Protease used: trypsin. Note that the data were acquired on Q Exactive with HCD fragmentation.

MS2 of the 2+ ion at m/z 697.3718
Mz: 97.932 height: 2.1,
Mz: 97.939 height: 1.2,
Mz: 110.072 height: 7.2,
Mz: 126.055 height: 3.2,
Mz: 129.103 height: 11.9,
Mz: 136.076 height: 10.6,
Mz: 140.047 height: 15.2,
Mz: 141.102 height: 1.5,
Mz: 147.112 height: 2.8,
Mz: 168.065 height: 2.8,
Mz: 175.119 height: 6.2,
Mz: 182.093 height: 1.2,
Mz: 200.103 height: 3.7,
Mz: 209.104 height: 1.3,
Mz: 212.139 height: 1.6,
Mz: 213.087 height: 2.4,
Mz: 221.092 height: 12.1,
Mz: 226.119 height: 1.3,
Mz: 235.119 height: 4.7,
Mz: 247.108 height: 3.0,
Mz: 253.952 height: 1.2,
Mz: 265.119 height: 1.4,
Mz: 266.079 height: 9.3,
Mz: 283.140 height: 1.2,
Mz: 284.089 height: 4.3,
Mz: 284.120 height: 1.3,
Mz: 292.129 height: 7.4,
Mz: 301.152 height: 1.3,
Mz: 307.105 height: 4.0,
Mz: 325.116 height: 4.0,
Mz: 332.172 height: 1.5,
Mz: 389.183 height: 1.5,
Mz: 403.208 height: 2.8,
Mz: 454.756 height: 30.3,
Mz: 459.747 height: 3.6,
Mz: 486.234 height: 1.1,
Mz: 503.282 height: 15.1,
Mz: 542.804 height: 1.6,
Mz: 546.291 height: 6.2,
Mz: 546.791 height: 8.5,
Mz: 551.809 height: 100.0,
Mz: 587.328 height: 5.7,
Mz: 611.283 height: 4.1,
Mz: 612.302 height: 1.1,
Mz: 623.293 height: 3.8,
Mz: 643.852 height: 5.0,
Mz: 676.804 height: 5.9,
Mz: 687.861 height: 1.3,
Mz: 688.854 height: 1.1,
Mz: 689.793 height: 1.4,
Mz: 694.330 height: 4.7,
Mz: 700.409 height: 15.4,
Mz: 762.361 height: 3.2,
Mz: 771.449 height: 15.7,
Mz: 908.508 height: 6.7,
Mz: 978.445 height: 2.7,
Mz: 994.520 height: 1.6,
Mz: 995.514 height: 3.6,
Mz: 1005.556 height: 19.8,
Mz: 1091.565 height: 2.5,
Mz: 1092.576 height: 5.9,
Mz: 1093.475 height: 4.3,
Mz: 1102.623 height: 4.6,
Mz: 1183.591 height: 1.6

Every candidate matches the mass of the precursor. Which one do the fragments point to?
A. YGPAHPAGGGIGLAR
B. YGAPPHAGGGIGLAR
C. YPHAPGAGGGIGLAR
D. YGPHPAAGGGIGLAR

Final answer: B, YGAPPHAGGGIGLAR.

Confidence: firm, 99%
Fragment ions: 551.809 is y12(2+), 454.756 is y10(2+), 1005.556 is y11, 771.449 is y9, 700.409 is y8, 503.282 is y11(2+), 221.092 is b2, 136.076 is immonium Y, 292.129 is b3, 110.072 is immonium H, 908.508 is y10, 175.119 is y1, 587.328 is y13(2+), 694.330 is b7, 235.119 is int(PH), 623.293 is b6, 403.208 is int(APPH), 332.172 is int(PPH), 389.183 is b4, 209.104 is int(HA), 226.119 is int(GAP), 688.854 is prec-NH3(2+), 486.234 is b5